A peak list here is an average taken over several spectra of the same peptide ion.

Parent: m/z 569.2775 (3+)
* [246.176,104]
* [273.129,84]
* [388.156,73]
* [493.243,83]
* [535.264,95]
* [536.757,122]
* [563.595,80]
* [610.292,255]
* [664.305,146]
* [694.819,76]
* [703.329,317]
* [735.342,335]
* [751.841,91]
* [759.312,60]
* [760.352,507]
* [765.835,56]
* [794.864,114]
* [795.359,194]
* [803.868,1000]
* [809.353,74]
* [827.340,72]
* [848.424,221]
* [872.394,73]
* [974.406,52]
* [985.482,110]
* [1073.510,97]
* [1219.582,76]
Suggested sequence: VSNWFSHLAESSDVK
How sure: confident
Modified residues: none; Explained intensity: 88%
Interpreted peaks: y2 (246.176); internal SNW (388.156); y9++ (493.243); y5 (535.264); y10++ (536.757); parent-NH3+++ (563.595); y11++ (610.292); y6 (664.305); y12-NH3++ (694.819); y12++ (703.329); y7 (735.342); y13-NH3++ (751.841); y13++ (760.352); y14-H2O++ (794.864); y14-NH3++ (795.359); y14++ (803.868); y8 (848.424); y9 (985.482); y11 (1219.582)

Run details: Taxon: Zea mays. The method of fragmentation was CID.